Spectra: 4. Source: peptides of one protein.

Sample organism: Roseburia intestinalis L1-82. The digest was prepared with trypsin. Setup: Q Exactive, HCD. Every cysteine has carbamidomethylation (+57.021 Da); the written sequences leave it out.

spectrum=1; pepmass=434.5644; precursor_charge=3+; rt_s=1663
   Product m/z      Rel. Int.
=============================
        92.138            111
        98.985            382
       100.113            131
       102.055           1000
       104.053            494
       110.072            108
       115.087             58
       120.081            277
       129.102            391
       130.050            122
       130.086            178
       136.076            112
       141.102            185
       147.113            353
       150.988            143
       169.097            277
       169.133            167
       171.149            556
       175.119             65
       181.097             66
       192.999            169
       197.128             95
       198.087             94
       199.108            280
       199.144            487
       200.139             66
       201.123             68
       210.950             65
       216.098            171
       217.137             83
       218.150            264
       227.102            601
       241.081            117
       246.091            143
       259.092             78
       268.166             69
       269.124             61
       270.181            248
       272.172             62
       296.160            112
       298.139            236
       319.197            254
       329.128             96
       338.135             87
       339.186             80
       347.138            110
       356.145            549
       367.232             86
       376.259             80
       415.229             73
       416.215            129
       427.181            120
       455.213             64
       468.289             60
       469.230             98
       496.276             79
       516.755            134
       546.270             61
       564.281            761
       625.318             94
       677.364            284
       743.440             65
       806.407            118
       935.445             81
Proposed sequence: VVAPEELMNTAK - 99%
Assigned peaks: 147.113 = y1, 218.150 = y2, 319.197 = y3, 564.281 = y5, 677.364 = y6, 339.186 = y6++, 806.407 = y7, 935.445 = y8, 516.755 = y9++, 199.144 = b2, 270.181 = b3, 367.232 = b4, 496.276 = b5, 625.318 = b6, 129.102 = y1-H2O, 130.086 = y1-NH3, 200.139 = y2-H2O, 201.123 = y2-NH3, 415.229 = y4-H2O, 416.215 = y4-NH3, 546.270 = y5-H2O, 171.149 = a2, 268.166 = VAP internal, 298.139 = APE internal, 329.128 = MNT-H2O internal, 338.135 = PEE-H2O internal, 347.138 = MNT internal, 356.145 = PEE internal, 427.181 = APEE internal, 469.230 = PEEL internal, 102.055 = imm E, 104.053 = imm M

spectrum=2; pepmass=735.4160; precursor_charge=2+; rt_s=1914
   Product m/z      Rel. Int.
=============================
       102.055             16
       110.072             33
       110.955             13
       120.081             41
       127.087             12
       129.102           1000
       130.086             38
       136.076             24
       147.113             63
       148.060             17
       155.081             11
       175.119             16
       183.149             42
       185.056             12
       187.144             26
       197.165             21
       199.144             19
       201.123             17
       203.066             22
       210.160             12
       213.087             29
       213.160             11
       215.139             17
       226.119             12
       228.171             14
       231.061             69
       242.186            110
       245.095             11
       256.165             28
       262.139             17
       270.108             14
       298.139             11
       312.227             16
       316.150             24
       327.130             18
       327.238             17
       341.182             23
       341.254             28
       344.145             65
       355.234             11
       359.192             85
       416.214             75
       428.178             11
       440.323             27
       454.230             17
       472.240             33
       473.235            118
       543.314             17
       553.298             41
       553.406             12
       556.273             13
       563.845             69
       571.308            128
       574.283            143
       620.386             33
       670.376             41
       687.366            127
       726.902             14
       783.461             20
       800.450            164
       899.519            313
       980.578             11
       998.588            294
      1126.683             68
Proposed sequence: DDIKVVILTGGPDK - 99%
Assigned peaks: 147.113 = y1, 262.139 = y2, 359.192 = y3, 416.214 = y4, 473.235 = y5, 574.283 = y6, 687.366 = y7, 800.450 = y8, 899.519 = y9, 998.588 = y10, 1126.683 = y11, 563.845 = y11++, 620.386 = y12++, 231.061 = b2, 344.145 = b3, 472.240 = b4, 571.308 = b5, 670.376 = b6, 783.461 = b7, 129.102 = y1-H2O, 130.086 = y1-NH3, 341.182 = y3-H2O, 556.273 = y6-H2O, 454.230 = b4-H2O, 553.298 = b5-H2O, 203.066 = a2, 316.150 = a3, 543.314 = a5, 726.902 = precursor-NH3++, 127.087 = GP-CO internal, 155.081 = GP internal, 187.144 = LT-CO internal, 199.144 = VV internal, 213.087 = PD internal, 213.160 = VI internal, 215.139 = LT internal, 228.171 = KV internal, 242.186 = IK internal, 270.108 = GPD internal, 312.227 = VVI internal, 327.130 = GGPD internal, 327.238 = KVV internal, 341.254 = IKV internal, 440.323 = IKVV internal

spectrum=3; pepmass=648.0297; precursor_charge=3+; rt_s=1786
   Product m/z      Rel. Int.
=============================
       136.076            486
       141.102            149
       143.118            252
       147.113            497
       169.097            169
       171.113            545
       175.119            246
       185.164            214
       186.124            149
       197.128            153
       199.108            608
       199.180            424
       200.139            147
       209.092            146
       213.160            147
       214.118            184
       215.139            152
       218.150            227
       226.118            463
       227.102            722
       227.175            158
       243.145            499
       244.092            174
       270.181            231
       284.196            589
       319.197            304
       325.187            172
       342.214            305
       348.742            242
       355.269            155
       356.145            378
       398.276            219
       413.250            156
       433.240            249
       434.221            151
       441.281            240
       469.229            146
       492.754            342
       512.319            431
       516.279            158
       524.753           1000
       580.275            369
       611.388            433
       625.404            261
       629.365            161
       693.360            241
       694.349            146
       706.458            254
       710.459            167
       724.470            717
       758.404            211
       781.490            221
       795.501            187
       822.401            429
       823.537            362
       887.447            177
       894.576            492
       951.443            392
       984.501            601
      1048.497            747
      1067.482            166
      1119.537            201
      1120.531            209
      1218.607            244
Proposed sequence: IGLVNKVVAPEELM(ox)NTAK - 99%
Assigned peaks: 147.113 = y1, 218.150 = y2, 319.197 = y3, 433.240 = y4, 580.275 = y5, 693.360 = y6, 822.401 = y7, 951.443 = y8, 1048.497 = y9, 524.753 = y9++, 1119.537 = y10, 1218.607 = y11, 171.113 = b2, 284.196 = b3, 625.404 = b6, 724.470 = b7, 823.537 = b8, 894.576 = b9, 200.139 = y2-H2O, 516.279 = y5-CH4SO, 629.365 = y6-CH4SO, 758.404 = y7-CH4SO, 887.447 = y8-CH4SO, 984.501 = y9-CH4SO, 492.754 = y9-CH4SO++, 706.458 = b7-H2O, 143.118 = a2, 141.102 = AP-CO internal, 169.097 = AP internal, 185.164 = LV-CO internal, 186.124 = VN-CO internal, 199.108 = PE-CO internal, 209.092 = PE-H2O internal, 213.160 = LV internal, 214.118 = VN internal, 227.102 = PE internal, 243.145 = NK internal, 270.181 = GLV internal, 342.214 = VNK internal, 356.145 = PEE internal, 398.276 = KVVA internal, 441.281 = VNKV internal, 469.229 = PEEL internal

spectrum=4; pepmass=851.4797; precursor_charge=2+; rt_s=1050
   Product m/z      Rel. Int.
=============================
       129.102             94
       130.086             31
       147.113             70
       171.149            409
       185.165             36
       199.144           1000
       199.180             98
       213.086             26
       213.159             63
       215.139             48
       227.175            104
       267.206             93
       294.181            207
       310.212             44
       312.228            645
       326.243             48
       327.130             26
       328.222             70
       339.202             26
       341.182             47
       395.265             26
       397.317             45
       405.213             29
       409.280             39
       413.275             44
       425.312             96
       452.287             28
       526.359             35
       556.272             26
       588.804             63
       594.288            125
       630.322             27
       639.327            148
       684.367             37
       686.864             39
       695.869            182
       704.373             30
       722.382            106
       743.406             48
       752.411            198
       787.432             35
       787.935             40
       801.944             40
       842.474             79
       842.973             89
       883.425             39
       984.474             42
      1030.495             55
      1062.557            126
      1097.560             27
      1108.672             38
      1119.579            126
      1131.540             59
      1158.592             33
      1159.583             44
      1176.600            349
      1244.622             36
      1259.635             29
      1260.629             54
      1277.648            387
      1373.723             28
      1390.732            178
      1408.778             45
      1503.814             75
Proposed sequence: VVILTGGPDKKGNEFK - 99%
Assigned peaks: 147.113 = y1, 294.181 = y2, 594.288 = y5, 722.382 = y6, 1062.557 = y9, 1119.579 = y10, 1176.600 = y11, 588.804 = y11++, 1277.648 = y12, 639.327 = y12++, 1390.732 = y13, 695.869 = y13++, 1503.814 = y14, 752.411 = y14++, 801.944 = y15++, 199.144 = b2, 312.228 = b3, 425.312 = b4, 526.359 = b5, 1108.672 = b11, 1408.778 = b14, 129.102 = y1-H2O, 130.086 = y1-NH3, 405.213 = y3-H2O, 704.373 = y6-H2O, 1158.592 = y11-H2O, 1159.583 = y11-NH3, 1259.635 = y12-H2O, 1260.629 = y12-NH3, 630.322 = y12-H2O++, 686.864 = y13-H2O++, 743.406 = y14-H2O++, 171.149 = a2, 397.317 = a4, 842.474 = precursor-H2O++, 842.973 = precursor-NH3++, 185.165 = VI-CO internal, 199.180 = IL-CO internal, 213.086 = PD internal, 213.159 = VI internal, 215.139 = LT internal, 227.175 = IL internal, 310.212 = ILT-H2O internal, 326.243 = VIL internal, 327.130 = GGPD internal, 328.222 = ILT internal, 341.182 = PDK internal

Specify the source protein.
short-chain-enoyl-CoA hydratase (crt, C7G753).

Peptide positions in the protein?
DDIKVVILTGGPDK (48-61), VVILTGGPDKKGNEFK (52-67), IGLVNKVVAPEELMNTAK (183-200), VVAPEELMNTAK (189-200).

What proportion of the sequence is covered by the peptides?
The protein has 267 residues and they cover 38 of them (14%).